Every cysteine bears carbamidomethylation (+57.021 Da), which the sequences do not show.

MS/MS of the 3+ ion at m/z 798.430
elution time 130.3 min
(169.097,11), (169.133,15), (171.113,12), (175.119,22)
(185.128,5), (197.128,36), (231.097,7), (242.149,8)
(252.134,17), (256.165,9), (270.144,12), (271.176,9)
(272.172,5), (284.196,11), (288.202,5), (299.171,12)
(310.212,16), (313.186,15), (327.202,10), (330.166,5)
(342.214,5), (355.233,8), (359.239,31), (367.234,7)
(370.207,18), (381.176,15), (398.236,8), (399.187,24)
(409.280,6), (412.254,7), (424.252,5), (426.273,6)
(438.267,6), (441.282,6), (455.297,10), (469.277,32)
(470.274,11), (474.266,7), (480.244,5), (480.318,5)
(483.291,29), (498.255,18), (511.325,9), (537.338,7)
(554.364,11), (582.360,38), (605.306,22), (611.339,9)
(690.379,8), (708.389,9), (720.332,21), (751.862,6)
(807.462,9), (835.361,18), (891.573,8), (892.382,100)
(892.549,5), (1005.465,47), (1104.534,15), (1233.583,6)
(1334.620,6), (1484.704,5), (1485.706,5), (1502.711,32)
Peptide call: VAIAAGVPVIPATEVLGDDMDAIR (99%)
Modified residues: none | Chemical formula: C105H177N27O34S | Calculated mass: 2392.2672 Da | Explained intensity: 79% | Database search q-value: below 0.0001 | Protein: Pyruvate carboxylase (pyc, Q5LU87) | Protein's organism: Ruegeria pomeroyi | Stretches of unproven order: V1-A2, P8-I10, P11-A12
Interpreted peaks:
- 892.382: y8
- 1005.465: y9
- 582.360: b7
- 197.128: internal-VP
- 1502.711: y14
- 359.239: y3
- 483.291: b6
- 399.187: internal-PATE
- 175.119: y1
- 605.306: y5
- 720.332: y6
- 498.255: internal-PATEV
- 835.361: y7
- 252.134: internal-PAT-H2O
- 310.212: internal-PVI
- 169.133: internal-VP-CO
- 313.186: internal-IAAG
- 1104.534: y10
- 270.144: internal-PAT
- 299.171: internal-AAGV
- 171.113: b2
- 554.364: a7
- 284.196: b3
- 169.097: internal-PA
- 455.297: a6
- 327.202: internal-AIAA
- 256.165: internal-AIA
- 271.176: y2-NH3
- 611.339: internal-PATEVL
- 355.233: b4
- 891.573: b10
- 474.266: y4
- 231.097: internal-TE
- 751.862: y14^2
- 409.280: internal-VPVI
- 1334.620: y12
- 426.273: b5
- 1233.583: y11
- 330.166: internal-TEV
- 185.128: internal-AI
- 288.202: y2
- 1485.706: y14-H2O iso1
- 342.214: y3-NH3
- 1484.704: y14-H2O

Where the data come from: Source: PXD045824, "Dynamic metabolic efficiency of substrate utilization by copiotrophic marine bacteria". The study's record names Alteromonas macleodii and Ruegeria pomeroyi DSS-3. Sample details: strain: DSS-3; material: cells; medium: acetate. Proteolytic enzyme: trypsin. Which instrument? Orbitrap Fusion.